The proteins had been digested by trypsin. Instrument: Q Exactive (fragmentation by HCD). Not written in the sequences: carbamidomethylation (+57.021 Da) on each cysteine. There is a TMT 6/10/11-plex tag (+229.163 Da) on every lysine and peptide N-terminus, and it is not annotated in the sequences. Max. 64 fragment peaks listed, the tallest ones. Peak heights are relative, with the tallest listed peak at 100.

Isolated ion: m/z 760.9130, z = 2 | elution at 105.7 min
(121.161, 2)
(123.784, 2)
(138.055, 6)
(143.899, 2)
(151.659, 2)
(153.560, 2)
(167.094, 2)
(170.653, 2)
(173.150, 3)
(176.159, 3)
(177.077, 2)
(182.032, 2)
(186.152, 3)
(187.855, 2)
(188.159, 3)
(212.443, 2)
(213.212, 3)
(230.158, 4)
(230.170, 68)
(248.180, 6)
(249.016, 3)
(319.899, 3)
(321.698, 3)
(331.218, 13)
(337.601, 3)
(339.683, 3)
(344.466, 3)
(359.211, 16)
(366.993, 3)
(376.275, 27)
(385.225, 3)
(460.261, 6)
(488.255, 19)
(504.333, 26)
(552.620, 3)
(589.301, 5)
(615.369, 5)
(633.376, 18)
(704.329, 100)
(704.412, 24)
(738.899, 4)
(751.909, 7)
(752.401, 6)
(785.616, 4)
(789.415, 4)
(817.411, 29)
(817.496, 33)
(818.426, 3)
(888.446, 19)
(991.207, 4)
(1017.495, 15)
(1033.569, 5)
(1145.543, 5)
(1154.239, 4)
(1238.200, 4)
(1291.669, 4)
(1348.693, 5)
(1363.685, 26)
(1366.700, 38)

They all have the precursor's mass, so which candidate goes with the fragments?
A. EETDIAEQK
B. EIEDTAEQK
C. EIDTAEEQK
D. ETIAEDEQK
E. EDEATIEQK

A

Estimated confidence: 99%
Peak assignments:
y1+: 376.28
y2+: 504.33
y3+: 633.38
y4+: 704.41
y5+: 817.50
y7+: 1033.57
b1+: 359.21
b2+: 488.26
b3+: 589.30
b4+: 704.33
b5+: 817.41
b6+: 888.45
b7+: 1017.50
b8+: 1145.54
y3-H2O+: 615.37
a1+: 331.22
a2+: 460.26
a5+: 789.42
precursor-H2O++: 751.91
precursor-NH3++: 752.40
tag ion: 230.17